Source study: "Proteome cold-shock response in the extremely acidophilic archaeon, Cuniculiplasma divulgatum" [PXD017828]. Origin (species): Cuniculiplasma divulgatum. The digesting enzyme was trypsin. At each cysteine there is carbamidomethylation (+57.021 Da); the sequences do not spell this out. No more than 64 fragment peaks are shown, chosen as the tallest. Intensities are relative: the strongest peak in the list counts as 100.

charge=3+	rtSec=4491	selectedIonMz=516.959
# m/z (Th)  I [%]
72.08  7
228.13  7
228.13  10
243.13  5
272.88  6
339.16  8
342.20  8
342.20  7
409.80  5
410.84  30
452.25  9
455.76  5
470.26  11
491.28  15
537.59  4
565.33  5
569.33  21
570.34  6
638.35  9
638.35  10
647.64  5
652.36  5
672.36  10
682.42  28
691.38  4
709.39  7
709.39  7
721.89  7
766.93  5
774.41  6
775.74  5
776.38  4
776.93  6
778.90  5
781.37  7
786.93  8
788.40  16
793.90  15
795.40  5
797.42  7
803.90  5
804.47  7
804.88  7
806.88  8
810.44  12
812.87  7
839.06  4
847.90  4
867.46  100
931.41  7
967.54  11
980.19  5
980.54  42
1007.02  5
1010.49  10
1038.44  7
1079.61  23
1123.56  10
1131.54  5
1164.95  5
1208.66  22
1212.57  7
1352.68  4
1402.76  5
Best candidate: GAVLEVLGTAFSSGIK (confident, 99%)
Calculated mass: 1547.8559 Da
Explained intensity: 50%
Bond coverage: 10 of 15
Protein match: Large ribosomal subunit protein uL11 (rpl11, A0A1N5SI78)
Taxon: Cuniculiplasma divulgatum
Neutral mass: 1547.855 Da
Order not fixed by the main ion series: G1-V3, S12-I15
Ion assignments: 228.13 b3; 243.13 int(LE); 342.20 int(VLE); 452.25 b5-H2O; 470.26 b5; 491.28 y5; 569.33 b6; 638.35 y6; 652.36 y13-H2O++; 682.42 b7; 691.38 y7-H2O; 709.39 y7; 810.44 y8; 867.46 y9; 980.54 y10; 1079.61 y11; 1208.66 y12; 1402.76 b15